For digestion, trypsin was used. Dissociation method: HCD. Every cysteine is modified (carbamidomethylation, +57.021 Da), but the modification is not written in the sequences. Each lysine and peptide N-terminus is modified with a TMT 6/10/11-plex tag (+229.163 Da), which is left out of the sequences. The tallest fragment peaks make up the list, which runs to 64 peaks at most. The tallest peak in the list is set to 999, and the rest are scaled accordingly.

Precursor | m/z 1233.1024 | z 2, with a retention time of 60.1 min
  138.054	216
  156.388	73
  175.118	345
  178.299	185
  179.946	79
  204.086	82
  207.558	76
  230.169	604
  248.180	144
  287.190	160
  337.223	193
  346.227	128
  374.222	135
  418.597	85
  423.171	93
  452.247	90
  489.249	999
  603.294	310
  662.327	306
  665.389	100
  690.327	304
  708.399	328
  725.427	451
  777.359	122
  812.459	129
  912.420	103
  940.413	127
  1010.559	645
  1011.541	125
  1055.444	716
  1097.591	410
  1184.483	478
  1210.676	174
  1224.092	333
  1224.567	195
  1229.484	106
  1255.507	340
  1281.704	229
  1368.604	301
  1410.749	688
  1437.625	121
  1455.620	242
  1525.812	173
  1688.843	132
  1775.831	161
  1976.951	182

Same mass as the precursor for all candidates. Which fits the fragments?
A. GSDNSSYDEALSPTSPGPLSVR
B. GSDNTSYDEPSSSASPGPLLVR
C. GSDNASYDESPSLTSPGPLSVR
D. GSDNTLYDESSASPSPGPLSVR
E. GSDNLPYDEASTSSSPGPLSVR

A, that is, GSDNSSYDEALSPTSPGPLSVR.

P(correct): 0.99
Assigned peaks:
| m/z | ion |
|---|---|
| 175.118 | y1 |
| 230.169 | tag ion |
| 287.190 | b1 |
| 346.227 | a2 |
| 374.222 | b2 |
| 452.247 | int. PGPLS |
| 489.249 | b3 |
| 603.294 | b4 |
| 662.327 | a5 |
| 690.327 | b5 |
| 708.399 | y7-NH3 |
| 725.427 | y7 |
| 777.359 | b6 |
| 812.459 | y8 |
| 912.420 | a7 |
| 940.413 | b7 |
| 1010.559 | y10 |
| 1055.444 | b8 |
| 1097.591 | y11 |
| 1184.483 | b9 |
| 1210.676 | y12 |
| 1224.092 | parent-H2O^2+ |
| 1255.507 | b10 |
| 1281.704 | y13 |
| 1368.604 | b11 |
| 1410.749 | y14 |
| 1437.625 | b12-H2O |
| 1455.620 | b12 |
| 1688.843 | y16 |
| 1976.951 | y19 |